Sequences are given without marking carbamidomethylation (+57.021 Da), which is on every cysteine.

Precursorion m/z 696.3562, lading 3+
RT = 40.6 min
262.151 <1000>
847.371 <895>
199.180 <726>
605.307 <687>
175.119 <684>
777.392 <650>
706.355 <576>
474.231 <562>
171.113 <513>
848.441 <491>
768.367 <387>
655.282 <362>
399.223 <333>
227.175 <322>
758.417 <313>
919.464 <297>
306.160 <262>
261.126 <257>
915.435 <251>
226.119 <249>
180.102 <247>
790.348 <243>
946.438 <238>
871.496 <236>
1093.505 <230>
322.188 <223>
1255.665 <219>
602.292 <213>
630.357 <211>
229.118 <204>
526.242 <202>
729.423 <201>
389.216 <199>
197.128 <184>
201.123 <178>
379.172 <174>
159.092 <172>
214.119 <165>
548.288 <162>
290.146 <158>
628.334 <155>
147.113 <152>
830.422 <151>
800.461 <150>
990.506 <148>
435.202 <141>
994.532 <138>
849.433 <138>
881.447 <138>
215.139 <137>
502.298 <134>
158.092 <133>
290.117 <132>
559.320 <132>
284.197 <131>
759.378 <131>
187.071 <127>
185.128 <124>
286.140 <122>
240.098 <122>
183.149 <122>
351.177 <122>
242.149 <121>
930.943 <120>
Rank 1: ILPSGHFEIFVGGMQPDSR
How sure: 0.99
Modified residues: none
Share of listed intensity explained: 38%
Cleavages seen: 10 of 18
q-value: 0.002
Ions assigned:
262.151,y2
847.371,y8
199.180,a2
175.119,y1
474.231,y4
655.282,internal PSGHFE
227.175,b2
790.348,y7
946.438,y9
1093.505,y10
602.292,y5
526.242,internal PSGHF
379.172,internal PSGH
214.119,internal VGG
994.532,b9
881.447,b8
158.092,y1-NH3
930.943,y17 2+

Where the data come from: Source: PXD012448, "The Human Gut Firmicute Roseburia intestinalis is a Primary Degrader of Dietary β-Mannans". Organism: Roseburia intestinalis L1-82. Recorded for this sample: strain: L1-82; genome: PRJNA30005; medium: YCFA with 0.5% acetylated galactoglucomannan; time: mid-exponential phase. The proteins underwent trypsin digestion. Note that the data were acquired on Q Exactive with HCD fragmentation.